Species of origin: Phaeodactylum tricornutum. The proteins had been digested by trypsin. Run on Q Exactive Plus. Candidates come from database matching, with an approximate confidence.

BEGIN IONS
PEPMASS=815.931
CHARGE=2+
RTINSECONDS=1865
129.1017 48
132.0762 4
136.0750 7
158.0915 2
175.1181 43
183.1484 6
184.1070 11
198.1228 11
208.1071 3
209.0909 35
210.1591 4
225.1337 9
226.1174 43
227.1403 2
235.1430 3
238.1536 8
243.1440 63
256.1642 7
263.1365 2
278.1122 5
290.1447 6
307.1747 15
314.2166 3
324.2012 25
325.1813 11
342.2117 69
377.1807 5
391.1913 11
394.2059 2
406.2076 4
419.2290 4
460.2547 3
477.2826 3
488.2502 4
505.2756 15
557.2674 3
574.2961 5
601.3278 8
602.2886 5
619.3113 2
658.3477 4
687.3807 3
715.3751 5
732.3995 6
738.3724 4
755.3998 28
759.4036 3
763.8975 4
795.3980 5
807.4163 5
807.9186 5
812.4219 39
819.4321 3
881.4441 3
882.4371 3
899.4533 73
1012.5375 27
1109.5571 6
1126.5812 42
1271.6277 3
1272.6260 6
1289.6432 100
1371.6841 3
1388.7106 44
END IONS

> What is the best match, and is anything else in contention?
NKVYNLSGPGPITDR
Match probability: 0.99

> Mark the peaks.
175.12 y1 +R | 290.14 y2 +D | 391.19 y3 +T | 601.33 y5 +PI | 658.35 y6 +G | 755.40 y7 +P | 812.42 y8 +G | 899.45 y9 +S | 1012.54 y10 +L | 1126.58 y11 +N | 1289.64 y12 +Y | 1388.71 y13 +V | 243.14 b2 +NK | 342.21 b3 +V | 505.28 b4 +Y | 619.31 b5 +N | 732.40 b6 +L | 819.43 b7 +S | 158.09 y1-NH3 | 738.37 y7-NH3 | 795.40 y8-NH3 | 881.44 y9-H2O | 1271.63 y12-H2O | 1272.63 y12-NH3 | 1371.68 y13-NH3 | 225.13 b2-H2O | 226.12 b2-NH3 | 324.20 b3-H2O | 325.18 b3-NH3 | 488.25 b4-NH3 | 602.29 b5-NH3 | 715.38 b6-NH3 | 314.22 a3 | 477.28 a4 | 807.42 precursor-NH3^2 | 235.14 int VY-CO | 263.14 int VY | 278.11 int YN | 377.18 int VYN | 136.08 immonium Y | 807.92 precursor-NH3^2+i

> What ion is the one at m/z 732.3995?
m/z 732.3995 corresponds to b6, i.e. the first 6 residues (NKVYNL), charge 1+.

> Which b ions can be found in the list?
b2, b3, b4, b5, b6 and b7.

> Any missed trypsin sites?
1, namely after K2.

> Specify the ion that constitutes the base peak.
m/z 1289.6432, ion y12, the last 12 residues (YNLSGPGPITDR), charge 1+.